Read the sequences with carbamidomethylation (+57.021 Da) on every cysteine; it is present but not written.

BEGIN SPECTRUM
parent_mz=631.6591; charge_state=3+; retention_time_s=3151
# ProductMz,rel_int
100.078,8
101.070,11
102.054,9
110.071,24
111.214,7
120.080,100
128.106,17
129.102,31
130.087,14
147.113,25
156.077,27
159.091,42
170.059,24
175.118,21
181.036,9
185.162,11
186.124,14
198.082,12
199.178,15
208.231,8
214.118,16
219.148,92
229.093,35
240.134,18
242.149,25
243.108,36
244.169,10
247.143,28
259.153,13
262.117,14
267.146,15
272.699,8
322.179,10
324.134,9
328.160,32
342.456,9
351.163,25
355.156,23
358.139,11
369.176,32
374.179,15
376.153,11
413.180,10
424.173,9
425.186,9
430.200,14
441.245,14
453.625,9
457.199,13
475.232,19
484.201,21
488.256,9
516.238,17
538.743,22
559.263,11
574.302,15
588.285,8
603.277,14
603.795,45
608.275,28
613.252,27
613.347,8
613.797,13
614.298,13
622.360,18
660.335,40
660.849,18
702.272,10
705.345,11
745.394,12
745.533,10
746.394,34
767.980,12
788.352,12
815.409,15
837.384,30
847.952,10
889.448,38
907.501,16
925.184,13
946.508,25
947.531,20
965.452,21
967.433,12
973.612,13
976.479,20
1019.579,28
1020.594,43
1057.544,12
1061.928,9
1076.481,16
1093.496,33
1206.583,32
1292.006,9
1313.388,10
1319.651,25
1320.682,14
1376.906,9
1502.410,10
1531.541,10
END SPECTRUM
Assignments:
m/z 156.08: y1+ +H
m/z 243.11: y2+ +S
m/z 358.14: y3+ +D
m/z 608.28: y5+ +HL
m/z 837.38: y7+ +TQ
m/z 965.45: y8+ +Q
m/z 1093.50: y9+ +Q
m/z 1206.58: y10+ +L
m/z 603.80: y10++
m/z 1319.65: y11+ +L
m/z 660.34: y11++
m/z 247.14: b2+ +VF
m/z 475.23: b4+ +NN
m/z 574.30: b5+ +V
m/z 1076.48: y9-NH3+
m/z 538.74: y9-NH3++
m/z 815.41: y14-NH3++
m/z 219.15: a2+
m/z 328.16: internal NNV
m/z 441.25: internal NNVL
m/z 101.07: Imm-Q
m/z 110.07: Imm-H
m/z 120.08: Imm-F
Suggested sequence: VFNNVLLQQTQHLDSH, secure
Intensity explained: 37%
Bond coverage: 11 of 15
Measured neutral mass: 1891.955 Da

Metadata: This one is from Homo sapiens. The fragmentation method was HCD.